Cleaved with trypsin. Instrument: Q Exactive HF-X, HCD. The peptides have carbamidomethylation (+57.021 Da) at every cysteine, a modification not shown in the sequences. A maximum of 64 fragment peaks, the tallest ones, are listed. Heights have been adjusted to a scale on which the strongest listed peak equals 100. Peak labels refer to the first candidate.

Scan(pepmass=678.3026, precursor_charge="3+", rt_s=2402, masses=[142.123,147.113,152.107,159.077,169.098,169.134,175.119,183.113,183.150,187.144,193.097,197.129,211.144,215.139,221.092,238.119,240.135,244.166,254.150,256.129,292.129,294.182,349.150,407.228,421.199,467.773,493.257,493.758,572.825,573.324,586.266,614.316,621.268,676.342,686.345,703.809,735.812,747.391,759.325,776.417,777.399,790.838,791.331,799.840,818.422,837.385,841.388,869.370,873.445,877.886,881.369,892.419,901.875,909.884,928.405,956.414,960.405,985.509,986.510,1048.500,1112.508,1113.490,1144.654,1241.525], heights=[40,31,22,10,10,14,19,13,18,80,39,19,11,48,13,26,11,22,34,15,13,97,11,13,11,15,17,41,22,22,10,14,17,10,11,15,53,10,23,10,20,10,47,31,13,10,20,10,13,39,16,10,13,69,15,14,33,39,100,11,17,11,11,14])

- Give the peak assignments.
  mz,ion
147.113,y1
294.182,y2
841.388,y6
421.199,y6++
956.414,y7
1112.508,y9
735.812,y12++
799.840,y13++
881.369,y14++
909.884,y15++
960.405,y16++
215.139,b2
892.419,y7-CH4SO
1048.500,y9-CH4SO
703.809,y12-CH4SO++
790.838,y13-H2O++
791.331,y13-NH3++
877.886,y15-CH4SO++
928.405,y16-CH4SO++
197.129,b2-H2O
254.150,b3-H2O
187.144,a2
244.166,a3
159.077,TG internal
193.097,GY-CO internal
221.092,GY internal
292.129,YQ internal
349.150,GYQ internal

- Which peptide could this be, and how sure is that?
  * LTGYQNDEGVDERM(ox)DFK [very high]

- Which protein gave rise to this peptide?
  Tic22-like (Esi_0371_0006, D7FZH1), residues 245 to 261.

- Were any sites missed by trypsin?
  1, located after R13.

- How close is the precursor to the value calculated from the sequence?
  Expected m/z 678.3021; deviation +0.8 ppm.

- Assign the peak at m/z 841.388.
  Ion: y6. m/z: 841.388. Corresponds to the last 6 residues (ERMDFK), charge 1+.